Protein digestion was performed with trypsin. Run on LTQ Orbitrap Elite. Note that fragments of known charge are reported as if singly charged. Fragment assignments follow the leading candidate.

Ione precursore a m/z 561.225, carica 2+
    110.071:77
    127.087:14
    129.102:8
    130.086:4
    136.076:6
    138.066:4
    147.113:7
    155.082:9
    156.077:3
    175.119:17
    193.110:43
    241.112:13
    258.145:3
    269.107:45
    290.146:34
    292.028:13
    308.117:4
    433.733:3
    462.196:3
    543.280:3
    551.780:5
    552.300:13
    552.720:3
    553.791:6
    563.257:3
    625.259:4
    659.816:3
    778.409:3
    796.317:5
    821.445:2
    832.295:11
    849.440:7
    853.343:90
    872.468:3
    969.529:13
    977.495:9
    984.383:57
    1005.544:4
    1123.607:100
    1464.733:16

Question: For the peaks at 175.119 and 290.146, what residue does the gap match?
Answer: The gap equals 115.027 and corresponds to aspartate (D), which has a residue mass of 115.027.

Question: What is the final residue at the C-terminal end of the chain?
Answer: That is arginine (R).

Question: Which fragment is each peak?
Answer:
175.119	y1+
290.146	y2+
462.196	y4+
625.259	y5+
796.317	y7+
853.343	y8+
984.383	y9+
269.107	b2+
308.117	b3-H2O+
241.112	a2+
110.071	immonium H
136.076	immonium Y

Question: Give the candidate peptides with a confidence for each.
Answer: HMGGNYGDDR
Est. probability: 99%

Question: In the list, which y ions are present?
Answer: y1, y2, y4, y5, y7, y8 and y9.

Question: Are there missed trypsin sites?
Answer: Missed sites: 0.

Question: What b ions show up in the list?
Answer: b2.

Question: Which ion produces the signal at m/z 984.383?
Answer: The signal at m/z 984.383 is annotated y9+: the last 9 residues (MGGNYGDDR), charge 1+.